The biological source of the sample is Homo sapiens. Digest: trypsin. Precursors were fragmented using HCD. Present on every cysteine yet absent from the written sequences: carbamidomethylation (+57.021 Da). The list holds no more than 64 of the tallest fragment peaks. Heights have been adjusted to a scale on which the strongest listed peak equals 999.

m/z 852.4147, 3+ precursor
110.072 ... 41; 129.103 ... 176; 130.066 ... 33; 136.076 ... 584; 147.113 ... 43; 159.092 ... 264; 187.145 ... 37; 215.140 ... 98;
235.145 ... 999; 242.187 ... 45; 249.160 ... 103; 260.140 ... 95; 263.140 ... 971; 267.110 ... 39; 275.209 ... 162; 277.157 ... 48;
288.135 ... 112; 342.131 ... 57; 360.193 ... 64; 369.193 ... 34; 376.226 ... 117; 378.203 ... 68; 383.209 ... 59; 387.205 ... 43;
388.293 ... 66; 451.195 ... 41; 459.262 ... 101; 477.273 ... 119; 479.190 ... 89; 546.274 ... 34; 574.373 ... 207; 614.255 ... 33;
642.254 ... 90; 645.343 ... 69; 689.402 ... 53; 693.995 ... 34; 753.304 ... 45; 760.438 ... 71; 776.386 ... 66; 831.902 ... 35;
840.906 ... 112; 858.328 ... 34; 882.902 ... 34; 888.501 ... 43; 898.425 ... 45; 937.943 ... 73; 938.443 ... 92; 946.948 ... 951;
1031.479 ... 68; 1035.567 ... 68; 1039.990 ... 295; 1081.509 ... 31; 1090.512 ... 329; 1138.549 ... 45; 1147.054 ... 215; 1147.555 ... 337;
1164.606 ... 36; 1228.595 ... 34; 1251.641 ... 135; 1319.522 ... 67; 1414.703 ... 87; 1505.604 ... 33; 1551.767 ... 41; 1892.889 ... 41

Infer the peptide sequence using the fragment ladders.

The precursor ion at m/z 852.4147 carries charge 3+, so its neutral mass is 2554.222 Da.

Reading from the C-terminal end, the y series starts at water plus a proton (19.018):
y1 147.113: +128.095 = K
y2 275.209: +128.096 = K
y3 388.293: +113.084 = L/I
y4 574.373: +186.080 = W
y5 689.402: +115.029 = D
y6 760.438: +71.036 = A
y7 888.501: +128.063 = Q
y8 1035.567: +147.066 = F
y9 1164.606: +129.039 = E
y10 1251.641: +87.035 = S
y11 1414.703: +163.062 = Y
y12 1551.767: +137.064 = H
y 1892.889: +341.122 = an open gap
From the last y ion to the whole peptide (MH+): 662.34 = an open gap

Series: b; read from: N-terminus; start: a proton (1.007):
b2 263.140: +262.133 = maybe V + Y; order not shown
b3 376.226: +113.086 = L/I
b4 477.273: +101.047 = T

Across the two ladders, b 477.273 to the complement of y 1892.889: 186.07 = W

Result: <262.133>LTW<341.122>HYSEFQADWLKK, incomplete where a mass is shown. Read L as L or I.

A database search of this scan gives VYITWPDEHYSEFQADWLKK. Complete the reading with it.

262.133 Da is VY, whose residues add up to 262.132.
341.122 Da is PDE, whose residues add up to 341.122.
Calculated mass 2554.217 Da; observed 2554.222 Da.

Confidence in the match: confident
Fragment annotation: immonium H = 110.072, y(1)-H2O = 129.103, immonium Y = 136.076, y(1) = 147.113, immonium W = 159.092, int. IT-CO = 187.145, int. IT = 215.140, a(2) = 235.145, int. LK = 242.187, int. YI-CO = 249.160, int. TW-CO = 260.140, b(2) = 263.140, int. EH = 267.110, y(2) = 275.209, int. YI = 277.157, int. TW = 288.135, int. PDE = 342.131, int. YIT-H2O = 360.193, b(3) = 376.226, int. YIT = 378.203, y(3) = 388.293, b(4)-H2O = 459.262, b(4) = 477.273, int. PDEH = 479.190, y(4) = 574.373, int. PDEHY = 642.254, b(5)-H2O = 645.343, y(5) = 689.402, y(6) = 760.438, y(12)++ = 776.386, y(13)-H2O++ = 831.902, y(13)++ = 840.906, y(7) = 888.501, y(14)++ = 898.425, y(15)-H2O++ = 937.943, y(15)-NH3++ = 938.443, y(15)++ = 946.948, y(16)-NH3++ = 1031.479, y(8) = 1035.567, y(16)++ = 1039.990, y(17)-H2O++ = 1081.509, y(17)++ = 1090.512, y(18)-NH3++ = 1138.549, y(18)++ = 1147.054, y(18)++ isotope = 1147.555, y(9) = 1164.606, y(19)++ = 1228.595, y(10) = 1251.641, y(11) = 1414.703, y(12) = 1551.767, y(15) = 1892.889